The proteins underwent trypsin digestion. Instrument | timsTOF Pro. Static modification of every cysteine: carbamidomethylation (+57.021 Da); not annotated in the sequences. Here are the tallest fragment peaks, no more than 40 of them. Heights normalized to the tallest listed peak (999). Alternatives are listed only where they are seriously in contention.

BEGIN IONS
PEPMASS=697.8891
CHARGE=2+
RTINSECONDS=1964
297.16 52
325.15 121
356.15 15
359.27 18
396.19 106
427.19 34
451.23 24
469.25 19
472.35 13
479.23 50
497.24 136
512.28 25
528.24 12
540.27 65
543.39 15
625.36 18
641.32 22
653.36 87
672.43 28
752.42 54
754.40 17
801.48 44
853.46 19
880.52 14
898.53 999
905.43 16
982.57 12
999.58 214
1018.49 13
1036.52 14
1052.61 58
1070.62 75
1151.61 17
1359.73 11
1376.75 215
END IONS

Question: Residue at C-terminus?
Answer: It is lysine (K).

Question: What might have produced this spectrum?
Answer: [Gln->pyro-Glu]-QNVATPEEAILVK
Chance of being right: 90%

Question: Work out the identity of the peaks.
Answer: a3 at 297.16; b3 at 325.15; int(PEE) at 356.15; y3 at 359.27; b4 at 396.19; int(PEEA) at 427.19; a5 at 469.25; y4 at 472.35; b5-H2O at 479.23; b5 at 497.24; int(PEEAI) at 540.27; y5 at 543.39; int(PEEAIL) at 653.36; y6 at 672.43; y7 at 801.48; y8-H2O at 880.52; y8 at 898.53; y9 at 999.58; b10-H2O at 1018.49; y10-H2O at 1052.61; y10 at 1070.62

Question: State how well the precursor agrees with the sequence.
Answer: Taking 697.8799 as the calculated m/z, the error equals +13.1 ppm.